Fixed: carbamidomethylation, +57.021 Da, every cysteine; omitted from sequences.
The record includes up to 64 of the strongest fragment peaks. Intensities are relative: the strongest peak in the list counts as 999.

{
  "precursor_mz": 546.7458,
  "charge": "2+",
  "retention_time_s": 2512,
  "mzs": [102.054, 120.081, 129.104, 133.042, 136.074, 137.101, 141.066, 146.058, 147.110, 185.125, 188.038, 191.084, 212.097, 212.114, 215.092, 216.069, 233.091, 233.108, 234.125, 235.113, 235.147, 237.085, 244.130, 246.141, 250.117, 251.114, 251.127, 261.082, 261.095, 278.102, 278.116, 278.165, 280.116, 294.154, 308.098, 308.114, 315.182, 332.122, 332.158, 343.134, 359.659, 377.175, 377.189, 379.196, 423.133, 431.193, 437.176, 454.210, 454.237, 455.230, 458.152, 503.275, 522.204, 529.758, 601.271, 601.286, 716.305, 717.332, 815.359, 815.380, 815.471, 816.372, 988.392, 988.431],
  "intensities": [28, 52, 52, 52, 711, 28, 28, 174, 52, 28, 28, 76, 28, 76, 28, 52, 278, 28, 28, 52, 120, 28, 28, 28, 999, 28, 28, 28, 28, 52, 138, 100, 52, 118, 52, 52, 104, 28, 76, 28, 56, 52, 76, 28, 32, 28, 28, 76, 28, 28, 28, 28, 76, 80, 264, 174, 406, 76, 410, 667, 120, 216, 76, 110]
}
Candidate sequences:
1) NYVDFCFK (prob. 0.99)
Precursor error: +2.2 ppm; Matched intensity: 53%; Bond coverage: 5 of 7; Measured neutral mass: 1091.477 Da; Order taken from the database: N1-Y2, C6-F7
Fragment annotation: {"imm F": 120.081, "y1-H2O": 129.104, "imm C(cam)": 133.042, "imm Y": 136.074, "y1": 147.110, "a2": 250.117, "b2-NH3": 261.082, "b2": 278.116, "b3": 377.175, "int(DFC)": 423.133, "y3-NH3": 437.176, "y3": 454.210, "int(VDFC)": 522.204, "y4": 601.286, "y5": 716.305, "y6": 815.380, "y6 13C": 816.372}

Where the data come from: The origin of the sample is Vitis vinifera. The sample: material: leaf apoplastic fluid; extract: apoplastic proteins, methanol/ammonium acetate precipitated, in-gel trypsin digest. The digestion used trypsin. The experiment used TripleTOF 6600 as its mass spectrometer.